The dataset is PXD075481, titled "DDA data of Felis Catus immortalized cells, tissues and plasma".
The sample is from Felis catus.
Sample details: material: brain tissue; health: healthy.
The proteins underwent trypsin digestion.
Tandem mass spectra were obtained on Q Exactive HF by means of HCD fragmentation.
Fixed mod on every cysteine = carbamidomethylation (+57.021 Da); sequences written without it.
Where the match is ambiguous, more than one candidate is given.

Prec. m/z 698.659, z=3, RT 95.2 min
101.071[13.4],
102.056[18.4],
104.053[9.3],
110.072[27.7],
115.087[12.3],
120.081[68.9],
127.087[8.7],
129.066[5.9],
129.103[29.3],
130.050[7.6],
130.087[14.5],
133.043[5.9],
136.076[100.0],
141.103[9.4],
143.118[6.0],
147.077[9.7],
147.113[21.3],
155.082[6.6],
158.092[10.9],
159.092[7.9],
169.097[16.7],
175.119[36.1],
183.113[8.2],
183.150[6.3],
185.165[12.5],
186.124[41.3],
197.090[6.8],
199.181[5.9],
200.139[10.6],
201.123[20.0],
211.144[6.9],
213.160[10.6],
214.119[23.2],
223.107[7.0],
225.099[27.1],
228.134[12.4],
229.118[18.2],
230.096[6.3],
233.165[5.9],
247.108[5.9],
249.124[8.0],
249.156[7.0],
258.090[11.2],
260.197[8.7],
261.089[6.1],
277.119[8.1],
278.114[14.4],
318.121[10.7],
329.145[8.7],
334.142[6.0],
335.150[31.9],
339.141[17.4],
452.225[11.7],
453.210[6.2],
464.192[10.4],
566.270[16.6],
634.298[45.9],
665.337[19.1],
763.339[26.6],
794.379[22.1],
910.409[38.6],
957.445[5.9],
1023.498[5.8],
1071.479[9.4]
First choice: SHNLNVEYNIFEGLECR
Assignment confidence: 0.99
Formula: C90H136N26O30S
Backbone bonds with an ion: 14 of 16
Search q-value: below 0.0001
Organism: Felis catus
Measured neutral mass: 2092.955 Da
Stretches of unproven order: S1-H2, G13-L14
Marked peaks:
* 102.056 = E immonium
* 110.072 = H immonium
* 120.081 = F immonium
* 133.043 = C(cam) immonium
* 136.076 = Y immonium
* 158.092 = y1-NH3
* 175.119 = y1
* 186.124 = internal NV-CO
* 200.139 = internal NL-CO
* 201.123 = internal VE-CO
* 214.119 = internal NV
* 225.099 = b2
* 228.134 = internal NL
* 229.118 = internal VE
* 249.124 = internal FE-CO
* 277.119 = internal FE
* 278.114 = internal YN
* 318.121 = y2-NH3
* 334.142 = internal FEG
* 335.150 = y2
* 339.141 = b3
* 452.225 = b4
* 464.192 = y3
* 566.270 = b5
* 634.298 = y5
* 665.337 = b6
* 763.339 = y6
* 794.379 = b7
* 910.409 = y7
* 957.445 = b8
* 1023.498 = y8
* 1071.479 = b9